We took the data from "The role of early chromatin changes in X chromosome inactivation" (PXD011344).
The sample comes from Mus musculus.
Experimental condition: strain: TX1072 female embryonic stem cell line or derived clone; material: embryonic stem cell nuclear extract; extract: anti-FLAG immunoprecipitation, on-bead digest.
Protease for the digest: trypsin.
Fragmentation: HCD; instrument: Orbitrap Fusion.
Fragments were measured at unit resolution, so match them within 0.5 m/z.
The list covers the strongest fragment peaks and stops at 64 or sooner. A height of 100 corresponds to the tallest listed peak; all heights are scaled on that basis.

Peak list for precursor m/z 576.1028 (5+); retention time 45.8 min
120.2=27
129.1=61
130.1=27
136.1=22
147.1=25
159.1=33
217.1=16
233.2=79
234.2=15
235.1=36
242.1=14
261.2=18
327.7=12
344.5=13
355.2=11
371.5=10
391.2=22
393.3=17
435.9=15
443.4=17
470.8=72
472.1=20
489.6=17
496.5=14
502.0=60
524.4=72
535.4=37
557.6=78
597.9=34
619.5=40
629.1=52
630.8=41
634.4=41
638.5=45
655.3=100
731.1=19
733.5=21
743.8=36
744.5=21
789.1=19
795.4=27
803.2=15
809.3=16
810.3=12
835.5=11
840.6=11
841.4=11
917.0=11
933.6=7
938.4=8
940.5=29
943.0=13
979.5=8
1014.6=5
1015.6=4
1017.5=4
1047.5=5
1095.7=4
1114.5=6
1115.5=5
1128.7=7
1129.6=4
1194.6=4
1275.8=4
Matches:
- FIPHENGIHTIDVKFNGSHVVGSPFK - very strong, 99%
Modifications: none
Chemical formula: C133H198N36O36
Bonds covered: 15 of 25
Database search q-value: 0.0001
Protein: Filamin-B (Flnb, Q80X90)
Residues: 2347-2372
Taxon: Mus musculus
Order not shown by the fragments: F1-I2, H4-G7, I8-H9, T10-I11, V13-K14, G17-S18, G22-S23, P24-F25
Interpreted peaks: 233.2 is a2+, 129.1 is y1-H2O+, 502.0 is y14+++, 638.5 is y12++, 634.4 is y6+, 630.8 is b11++, 535.4 is y5+, 940.5 is y9-NH3+, 795.4 is b7+, 147.1 is y1+, 391.2 is y3+, 733.5 is y7+, 261.2 is b2+, 809.3 is y15++, 435.9 is y8++, 917.0 is y17++, 840.6 is y23+++, 1128.7 is y11+, 1014.6 is y10+, 1275.8 is y12+, 1017.5 is a9+, 1015.6 is y10+ iso1